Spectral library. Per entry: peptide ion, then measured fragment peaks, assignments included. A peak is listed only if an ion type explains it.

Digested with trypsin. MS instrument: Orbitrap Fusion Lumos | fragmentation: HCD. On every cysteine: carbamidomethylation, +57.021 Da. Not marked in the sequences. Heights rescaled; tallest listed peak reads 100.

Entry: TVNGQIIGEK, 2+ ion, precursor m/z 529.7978
129.102 6 y1-H2O
147.112 6 y1
173.129 70 a2
201.124 20 b2
258.146 2 y2-H2O
300.129 2 int. NGQ
333.177 11 y3
413.215 3 int. NGQI
446.262 8 y4
559.350 5 y5
687.404 3 y6
744.428 16 y7
841.447 10 y8-NH3
858.470 100 y8
Certainty: 0.99

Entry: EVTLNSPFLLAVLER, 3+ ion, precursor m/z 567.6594
120.080 12 imm. F
175.119 10 y1
185.129 5 int. LA
201.124 22 a2
245.129 4 int. PF
304.162 11 y2
312.156 11 b3-H2O
330.167 5 b3
332.161 5 int. SPF
350.722 4 y6 2+
417.247 33 y3
425.241 6 b4-H2O
516.315 56 y4
529.324 8 y9 2+
539.285 6 b5-H2O
587.352 100 y5
626.313 18 b6-H2O
644.329 12 b6
700.437 63 y6
813.522 32 y7
870.437 12 b8-H2O
871.428 10 b8-NH3
888.446 20 b8
960.592 9 y8
983.518 7 b9-H2O
984.517 8 b9-H2O M+1
1001.533 12 b9
1057.640 9 y9
Certainty: 0.99